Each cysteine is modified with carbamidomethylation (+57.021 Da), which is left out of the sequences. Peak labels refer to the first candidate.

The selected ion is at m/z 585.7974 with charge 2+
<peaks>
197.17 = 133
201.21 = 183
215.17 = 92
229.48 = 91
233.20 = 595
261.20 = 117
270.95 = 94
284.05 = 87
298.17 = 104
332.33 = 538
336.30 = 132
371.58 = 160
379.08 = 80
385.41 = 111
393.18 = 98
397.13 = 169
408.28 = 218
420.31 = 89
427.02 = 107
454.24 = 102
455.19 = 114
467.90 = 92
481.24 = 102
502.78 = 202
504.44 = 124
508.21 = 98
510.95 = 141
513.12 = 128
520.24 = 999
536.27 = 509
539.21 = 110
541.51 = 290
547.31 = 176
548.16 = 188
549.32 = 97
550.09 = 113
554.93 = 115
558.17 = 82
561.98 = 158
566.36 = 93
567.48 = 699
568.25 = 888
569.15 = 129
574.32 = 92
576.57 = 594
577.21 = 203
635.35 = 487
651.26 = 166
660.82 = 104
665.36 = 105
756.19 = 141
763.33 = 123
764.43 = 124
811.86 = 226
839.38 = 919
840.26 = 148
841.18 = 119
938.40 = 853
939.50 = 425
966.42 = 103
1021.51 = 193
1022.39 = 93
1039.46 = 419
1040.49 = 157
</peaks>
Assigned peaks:
m/z 332.33: y3
m/z 520.24: y5
m/z 635.35: y6
m/z 763.33: y7
m/z 261.20: b2
m/z 408.28: b3
m/z 536.27: b4
m/z 651.26: b5
m/z 839.38: b7
m/z 938.40: b8
m/z 1039.46: b9
m/z 215.17: y2-H2O
m/z 1021.51: b9-H2O
m/z 508.21: a4
m/z 233.20: a2 or y2
m/z 576.57: parent-H2O(2+)
m/z 840.26: b7 isotope
m/z 939.50: b8 isotope
m/z 1022.39: b9-H2O isotope
Matches:
1) IFFQDGMVTL (almost certain, 99%)
Error: +1.0 ppm
Intensity explained: 51%
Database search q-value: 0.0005
Species: Homo sapiens
Termini: one end was not made by the enzyme
Order not fixed by the main ion series: I1-F2, G6-M7

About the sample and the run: The specimen is from Homo sapiens. Recorded for this sample: method: Orbitrap Fusion Lumos, chymotrypsin digest, CID. The digesting enzyme was chymotrypsin. MS/MS fragmentation: CID. MS2 resolution: low (0.5 m/z tolerance).